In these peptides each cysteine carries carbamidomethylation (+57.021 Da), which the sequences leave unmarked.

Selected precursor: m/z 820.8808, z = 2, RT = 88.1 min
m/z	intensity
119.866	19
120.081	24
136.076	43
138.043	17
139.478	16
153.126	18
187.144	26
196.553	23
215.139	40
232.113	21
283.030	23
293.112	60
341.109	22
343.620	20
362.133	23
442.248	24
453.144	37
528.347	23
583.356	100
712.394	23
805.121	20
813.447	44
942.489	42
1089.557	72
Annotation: immonium F at 120.081; immonium Y at 136.076; LT-CO internal at 187.144; LT internal at 215.139; b2 at 293.112; b3 at 453.144; y5 at 583.356; y6 at 712.394; y7 at 813.447; y8 at 942.489; y9 at 1089.557
ID: YECVFETEPPLTR
P(correct): 0.90
Modified residues: only the fixed ones
Chemical formula: C73H109N17O24S
Calculated monoisotopic mass: 1639.7552 Da
Mass error: -5.0 ppm
Share of listed intensity explained: 65%
Backbone bonds with an ion: 7 of 12
Protein match: Basigin (BSG, A0A671UCS6)
Position in protein: 207-219
Species: Sparus aurata
Stretches of unproven order: Y1-E2, P9-R13

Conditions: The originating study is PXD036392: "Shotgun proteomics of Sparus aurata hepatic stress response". Organism of origin: Sparus aurata. Digestion protease: trypsin. What were the spectra measured on? Q Exactive.